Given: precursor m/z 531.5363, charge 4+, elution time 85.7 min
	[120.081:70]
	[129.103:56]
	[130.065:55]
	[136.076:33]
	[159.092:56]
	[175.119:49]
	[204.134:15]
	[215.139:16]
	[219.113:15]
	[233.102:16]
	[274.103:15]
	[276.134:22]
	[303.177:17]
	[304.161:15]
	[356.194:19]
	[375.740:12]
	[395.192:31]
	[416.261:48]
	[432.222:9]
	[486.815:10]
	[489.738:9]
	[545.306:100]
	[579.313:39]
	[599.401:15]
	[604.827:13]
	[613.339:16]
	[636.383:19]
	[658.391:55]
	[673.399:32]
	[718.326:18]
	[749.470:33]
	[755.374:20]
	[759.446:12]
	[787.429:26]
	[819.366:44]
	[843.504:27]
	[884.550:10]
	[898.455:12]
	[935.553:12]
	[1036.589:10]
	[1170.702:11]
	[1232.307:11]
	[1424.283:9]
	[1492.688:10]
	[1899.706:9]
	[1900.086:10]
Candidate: KGTHIVLWTGDQELELQR
Estimated probability: 99%
PTMs: none
Molecular formula: C94H151N27O29
Error: -0.5 ppm
Bond coverage: 11 of 17
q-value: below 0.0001
Protein: Protein timeless homolog (TIMELESS, Q9UNS1)
Location: 882-899
Observed mass: 2122.116 Da
Order taken from the database: K1-V6, G10-D11
Matched peaks:
175.119: y1 +R
303.177: y2 +Q
416.261: y3 +L
545.306: y4 +E
658.391: y5 +L
787.429: y6 +E
636.383: b6
749.470: b7 +L
935.553: b8 +W
1036.589: b9 +T
604.827: b11²⁺ +GD
898.455: y7-NH3
274.103: internal-TGD
159.092: Imm-W

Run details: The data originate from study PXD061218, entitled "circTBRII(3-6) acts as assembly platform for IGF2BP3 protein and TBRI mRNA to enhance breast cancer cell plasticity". This one is from Homo sapiens. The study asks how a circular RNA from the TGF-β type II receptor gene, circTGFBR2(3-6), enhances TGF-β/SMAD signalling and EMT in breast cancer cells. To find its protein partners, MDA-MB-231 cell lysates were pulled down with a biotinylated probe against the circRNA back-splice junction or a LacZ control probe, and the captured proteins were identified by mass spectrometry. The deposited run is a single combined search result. Enzyme used for proteolysis: trypsin. Run on Orbitrap Exploris 480, fragmented with HCD.